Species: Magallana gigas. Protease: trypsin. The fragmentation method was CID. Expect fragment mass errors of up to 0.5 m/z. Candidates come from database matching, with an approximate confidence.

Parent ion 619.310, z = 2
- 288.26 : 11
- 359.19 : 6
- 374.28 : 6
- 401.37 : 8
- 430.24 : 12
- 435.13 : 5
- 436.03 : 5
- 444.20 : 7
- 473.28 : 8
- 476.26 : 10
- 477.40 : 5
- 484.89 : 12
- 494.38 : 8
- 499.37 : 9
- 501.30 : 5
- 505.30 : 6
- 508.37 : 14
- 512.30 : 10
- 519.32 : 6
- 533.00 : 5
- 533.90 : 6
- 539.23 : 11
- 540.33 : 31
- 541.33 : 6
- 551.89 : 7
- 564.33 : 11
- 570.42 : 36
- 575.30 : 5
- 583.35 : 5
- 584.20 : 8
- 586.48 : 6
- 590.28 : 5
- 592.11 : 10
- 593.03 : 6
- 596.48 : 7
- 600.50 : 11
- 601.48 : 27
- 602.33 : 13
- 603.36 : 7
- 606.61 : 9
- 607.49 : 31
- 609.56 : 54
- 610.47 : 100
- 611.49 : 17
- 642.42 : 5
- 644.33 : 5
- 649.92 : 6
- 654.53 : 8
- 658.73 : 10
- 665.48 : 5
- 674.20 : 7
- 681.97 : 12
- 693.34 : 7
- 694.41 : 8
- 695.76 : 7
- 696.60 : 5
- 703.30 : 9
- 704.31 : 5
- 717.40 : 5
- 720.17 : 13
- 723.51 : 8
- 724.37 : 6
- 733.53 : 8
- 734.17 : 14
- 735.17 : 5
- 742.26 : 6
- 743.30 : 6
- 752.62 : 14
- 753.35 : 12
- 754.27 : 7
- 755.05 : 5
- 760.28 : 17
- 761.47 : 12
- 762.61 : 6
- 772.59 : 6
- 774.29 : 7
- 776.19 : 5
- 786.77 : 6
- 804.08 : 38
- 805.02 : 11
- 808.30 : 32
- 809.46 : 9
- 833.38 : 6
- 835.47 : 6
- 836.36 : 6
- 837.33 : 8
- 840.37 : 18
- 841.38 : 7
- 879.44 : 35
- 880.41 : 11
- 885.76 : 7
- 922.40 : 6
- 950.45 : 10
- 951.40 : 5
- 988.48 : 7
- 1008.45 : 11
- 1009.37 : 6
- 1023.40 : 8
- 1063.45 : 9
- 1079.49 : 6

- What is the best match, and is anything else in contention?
  SAAEADEYLLR [90%]

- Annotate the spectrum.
  610.47 p-H2O^2+, 879.44 y7, 808.30 y6, 540.33 y9^2+, 430.24 b5, 288.26 y2, 880.41 y7 M+1, 1008.45 y8, 564.33 y4, 950.45 b9, 1063.45 b10, 809.46 y6 M+1, 837.33 b8, 401.37 y3, 693.34 y5, 674.20 b7, 1079.49 y9, 359.19 b4, 1009.37 y8 M+1, 951.40 b9 M+1

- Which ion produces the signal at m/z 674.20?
  m/z 674.20, ion b7, the first 7 residues (SAAEADE), charge 1+.

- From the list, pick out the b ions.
  b4, b5, b7, b8, b9 and b10.